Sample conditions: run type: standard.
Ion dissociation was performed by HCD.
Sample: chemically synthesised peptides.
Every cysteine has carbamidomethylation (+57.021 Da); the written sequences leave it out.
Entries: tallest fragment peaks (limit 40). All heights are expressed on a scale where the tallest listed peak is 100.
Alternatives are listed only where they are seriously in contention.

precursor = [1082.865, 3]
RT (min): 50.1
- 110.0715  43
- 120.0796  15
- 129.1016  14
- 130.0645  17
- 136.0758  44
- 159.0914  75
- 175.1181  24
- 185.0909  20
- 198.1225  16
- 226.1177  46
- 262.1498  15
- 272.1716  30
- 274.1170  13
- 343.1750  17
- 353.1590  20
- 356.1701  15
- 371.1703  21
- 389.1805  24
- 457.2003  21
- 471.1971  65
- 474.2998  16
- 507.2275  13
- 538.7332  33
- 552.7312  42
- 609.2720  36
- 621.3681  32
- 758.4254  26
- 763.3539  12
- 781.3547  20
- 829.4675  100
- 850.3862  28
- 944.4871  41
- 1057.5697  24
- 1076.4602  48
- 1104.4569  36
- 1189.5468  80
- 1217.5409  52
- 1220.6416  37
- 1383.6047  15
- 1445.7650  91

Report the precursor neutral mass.
3245.573 Da = 3 × (m/z − 1.00728).

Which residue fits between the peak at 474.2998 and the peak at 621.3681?
A residue mass of 147.0684, that of phenylalanine (F), matches the observed gap of 147.0683.

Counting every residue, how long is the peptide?
A total of 26 residues.

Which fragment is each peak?
y1 (175.1181); y2 (262.1498); y4 (474.2998); y5 (621.3681); y6 (758.4254); y7 (829.4675); y8 (944.4871); y9 (1057.5697); y10 (1220.6416); y12 (1445.7650); b6 (781.3547); b7++ (471.1971); b8 (1104.4569); b8++ (552.7312); b9 (1217.5409); b9++ (609.2720); b6-H2O (763.3539); b11-H2O (1383.6047); a8 (1076.4602); PS internal (185.0909); PQ-CO internal (198.1225); PQ internal (226.1177); SW internal (274.1170); PSW-H2O internal (353.1590); AHF internal (356.1701); PSW internal (371.1703); PQY internal (389.1805); imm(H) (110.0715); imm(F) (120.0796); imm(Y) (136.0758); imm(W) (159.0914)

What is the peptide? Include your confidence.
HQRTEECYLPSWLTPQYLDAHFLVSR (confidence 99%)

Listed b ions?
b6, b7, b8 and b9.

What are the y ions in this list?
y1, y2, y4, y5, y6, y7, y8, y9, y10 and y12.

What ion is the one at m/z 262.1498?
Peak m/z 262.1498 -> y2: the last 2 residues (SR), charge 1+.

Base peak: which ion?
The ion y7 accounts for m/z 829.4675: the last 7 residues (AHFLVSR), charge 1+.